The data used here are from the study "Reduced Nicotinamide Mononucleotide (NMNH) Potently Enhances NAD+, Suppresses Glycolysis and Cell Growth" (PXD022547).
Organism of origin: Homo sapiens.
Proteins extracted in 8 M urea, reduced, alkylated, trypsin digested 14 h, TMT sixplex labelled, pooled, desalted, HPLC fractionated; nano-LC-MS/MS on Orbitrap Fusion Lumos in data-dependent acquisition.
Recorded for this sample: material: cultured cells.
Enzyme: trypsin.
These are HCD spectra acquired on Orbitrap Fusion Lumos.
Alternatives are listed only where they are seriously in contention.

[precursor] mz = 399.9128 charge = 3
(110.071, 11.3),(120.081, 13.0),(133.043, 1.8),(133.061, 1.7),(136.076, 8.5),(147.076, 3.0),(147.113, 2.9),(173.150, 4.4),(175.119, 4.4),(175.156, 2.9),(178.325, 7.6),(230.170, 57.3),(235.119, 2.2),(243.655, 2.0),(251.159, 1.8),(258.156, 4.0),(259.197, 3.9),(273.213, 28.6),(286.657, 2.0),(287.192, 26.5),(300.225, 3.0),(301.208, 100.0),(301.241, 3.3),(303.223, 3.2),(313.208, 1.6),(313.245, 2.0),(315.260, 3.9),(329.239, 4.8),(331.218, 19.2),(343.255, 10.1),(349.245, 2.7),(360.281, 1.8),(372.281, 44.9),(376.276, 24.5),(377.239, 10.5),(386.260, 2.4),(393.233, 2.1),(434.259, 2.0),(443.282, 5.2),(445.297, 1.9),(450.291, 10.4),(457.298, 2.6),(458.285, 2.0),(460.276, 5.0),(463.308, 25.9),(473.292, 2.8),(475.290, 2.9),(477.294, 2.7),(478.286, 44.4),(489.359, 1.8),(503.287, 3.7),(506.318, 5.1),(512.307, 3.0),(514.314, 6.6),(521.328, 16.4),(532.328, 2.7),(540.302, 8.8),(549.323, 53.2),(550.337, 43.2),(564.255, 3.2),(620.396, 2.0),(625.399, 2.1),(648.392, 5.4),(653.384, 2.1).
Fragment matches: 376.28 is y1, 463.31 is y2, 550.34 is y3, 434.26 is y6^2, 331.22 is b1, 478.29 is b2, 549.32 is b3, 648.39 is b4, 445.30 is y2-18, 532.33 is y3-18, 460.28 is b2-18, 303.22 is a1, 450.29 is a2, 521.33 is a3, 620.40 is a4, 120.08 is Imm-F, 230.17 is cleaved tag
Candidate: [TMT6plex]-TFAVSSK[TMT6plex], very high, 98%
Chemical formula: C49[13C]8H94N10[15N]2O15 | Precursor mass error: -0.4 ppm | Explained intensity: 47% | Cleavages seen: 6 of 6 | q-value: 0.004 | Neutral mass: 1196.717 Da | Stretches of unproven order: none